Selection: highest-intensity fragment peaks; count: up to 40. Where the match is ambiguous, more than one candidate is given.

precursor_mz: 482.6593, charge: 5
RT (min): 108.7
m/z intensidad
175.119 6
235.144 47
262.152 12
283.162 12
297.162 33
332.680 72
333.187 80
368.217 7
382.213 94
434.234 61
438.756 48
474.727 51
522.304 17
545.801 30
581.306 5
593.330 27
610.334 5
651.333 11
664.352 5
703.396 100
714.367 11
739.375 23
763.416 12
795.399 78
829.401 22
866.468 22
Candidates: {"GRLEHAVIVDPVRQEEFTASR": "90%", "GRLEHAVVLDPVRQEEFTASR": "10%"}
Mods: none | Elemental formula: C104H169N33O33 | Precursor mass error: +1.7 ppm | Bonds covered: 10 of 20 | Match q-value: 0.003 | Protein match: Inositol-1-monophosphatase (suhB, Q88PL2) | Residues the ladder does not order: G1-H5, V9-D10, P11-E16
Annotation (first sequence):
y1: 175.119
y2: 262.152
y3: 333.187
y4: 434.234
y5: 581.306
b5²⁺: 297.162
b6: 664.352
b6²⁺: 332.680
b7: 763.416
b7²⁺: 382.213
b8²⁺: 438.756
b10²⁺: 545.801
b16³⁺: 610.334
y11-H2O²⁺: 651.333
int(PVRQEE): 739.375

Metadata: In terms of species, the sample is from Pseudomonas putida KT2440. Experimental condition: strain: PaW85 (KT2440 isogenic); material: whole cells; genotype: rluA deletion; medium: M9 glucose + casamino acids; time: mid-log phase. The digest was prepared with trypsin. Measurements were performed with LTQ Orbitrap XL as the instrument.